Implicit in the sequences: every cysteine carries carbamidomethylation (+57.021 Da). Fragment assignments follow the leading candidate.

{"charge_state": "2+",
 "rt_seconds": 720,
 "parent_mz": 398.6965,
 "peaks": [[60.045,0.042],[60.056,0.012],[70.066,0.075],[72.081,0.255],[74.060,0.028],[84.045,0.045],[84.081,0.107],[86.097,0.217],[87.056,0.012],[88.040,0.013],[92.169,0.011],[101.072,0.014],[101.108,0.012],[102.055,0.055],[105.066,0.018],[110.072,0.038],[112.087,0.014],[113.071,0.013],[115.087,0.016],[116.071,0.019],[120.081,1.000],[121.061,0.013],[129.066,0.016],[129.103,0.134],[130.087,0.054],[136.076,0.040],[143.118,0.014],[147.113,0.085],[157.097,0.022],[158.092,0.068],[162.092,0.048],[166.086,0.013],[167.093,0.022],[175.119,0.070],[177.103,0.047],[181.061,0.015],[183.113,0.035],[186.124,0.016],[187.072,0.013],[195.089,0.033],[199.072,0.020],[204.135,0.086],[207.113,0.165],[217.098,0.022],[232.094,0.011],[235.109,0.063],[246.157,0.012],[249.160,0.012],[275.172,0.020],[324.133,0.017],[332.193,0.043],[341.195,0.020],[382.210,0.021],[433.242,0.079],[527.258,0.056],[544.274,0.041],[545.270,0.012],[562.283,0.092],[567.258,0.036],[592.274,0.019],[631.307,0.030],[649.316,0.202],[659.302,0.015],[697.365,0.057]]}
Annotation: 120.081 (imm F), 649.316 (y6), 207.113 (a2), 129.103 (y1-H2O), 84.081 (imm K-NH3), 562.283 (y5), 147.113 (y1), 433.242 (y4), 235.109 (b2), 102.055 (imm E), 130.087 (y1-NH3), 84.045 (imm E-H2O), 60.045 (imm S), 544.274 (y5-H2O), 631.307 (y6-H2O), 217.098 (b2-H2O), 275.172 (y2), 101.072 (imm Q), 101.108 (imm K)
Sequence: FSEASQK [very high]
Calculated monoisotopic mass: 795.3763 Da
Precursor mass error: +2.7 ppm
Bonds covered: 5 of 6
Protein match: Dystonin (Dst, Q91ZU6)
Location: 4178-4184
Species: Mus musculus

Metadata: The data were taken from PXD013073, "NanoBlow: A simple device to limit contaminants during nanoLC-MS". Species: Mus musculus. The sample: material: brain tryptic digest; dose: 100 ng peptide injected. Proteins were digested with trypsin. The instrument in this experiment was Q Exactive; ions were fragmented by HCD.